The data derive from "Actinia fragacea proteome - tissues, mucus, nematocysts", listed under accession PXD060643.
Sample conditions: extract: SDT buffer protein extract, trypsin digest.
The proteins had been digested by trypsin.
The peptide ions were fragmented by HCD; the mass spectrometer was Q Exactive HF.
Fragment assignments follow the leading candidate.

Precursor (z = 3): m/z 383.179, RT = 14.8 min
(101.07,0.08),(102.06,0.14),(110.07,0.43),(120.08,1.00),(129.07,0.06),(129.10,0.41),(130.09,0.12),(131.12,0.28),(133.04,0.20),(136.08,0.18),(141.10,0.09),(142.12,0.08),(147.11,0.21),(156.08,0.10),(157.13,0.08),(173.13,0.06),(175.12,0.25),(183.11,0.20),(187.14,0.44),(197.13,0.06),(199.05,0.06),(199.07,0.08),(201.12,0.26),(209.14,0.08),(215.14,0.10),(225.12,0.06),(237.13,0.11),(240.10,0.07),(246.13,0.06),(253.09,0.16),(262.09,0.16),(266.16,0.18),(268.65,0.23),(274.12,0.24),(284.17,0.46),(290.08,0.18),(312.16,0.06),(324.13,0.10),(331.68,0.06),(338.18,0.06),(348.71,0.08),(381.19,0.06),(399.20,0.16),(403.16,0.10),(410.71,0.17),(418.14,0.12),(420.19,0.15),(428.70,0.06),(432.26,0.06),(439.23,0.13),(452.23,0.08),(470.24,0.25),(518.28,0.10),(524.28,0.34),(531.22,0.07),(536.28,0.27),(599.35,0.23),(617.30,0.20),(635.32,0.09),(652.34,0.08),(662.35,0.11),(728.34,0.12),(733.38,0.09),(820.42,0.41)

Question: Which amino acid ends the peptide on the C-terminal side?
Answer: Lysine, i.e. K.

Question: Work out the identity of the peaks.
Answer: 120.08 [imm(F)], 284.17 [y2], 110.07 [imm(H)], 129.10 [y1-H2O], 470.24 [y4], 274.12 [b2], 147.11 [y1], 133.04 [imm(C(cam))], 617.30 [y5], 266.16 [y2-H2O], 399.20 [y3], 102.06 [imm(E)], 418.14 [int(C[Carbamidomethyl]EQ)], 130.09 [y1-NH3], 728.34 [y6-NH3], 403.16 [b3], 324.13 [int(ADH)], 101.07 [imm(Q)], 452.23 [y4-H2O], 531.22 [b4], 246.13 [a2], 381.19 [y3-H2O], 428.70 [y7-H2O++]

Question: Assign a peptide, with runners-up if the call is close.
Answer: LC[Carbamidomethyl]EQFADHK (near certain)

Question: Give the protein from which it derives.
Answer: Uncharacterized protein LOC116298724 (LOC116298724, A0A6P8IBY6, Actinia tenebrosa), residues 146 to 154.

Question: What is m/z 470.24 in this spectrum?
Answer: m/z 470.24 represents y4, namely the last 4 residues (ADHK), charge 1+.

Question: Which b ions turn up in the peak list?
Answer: b2, b3 and b4.

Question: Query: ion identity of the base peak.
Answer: The signal at m/z 120.08 corresponds to imm(F), namely the immonium ion of phenylalanine.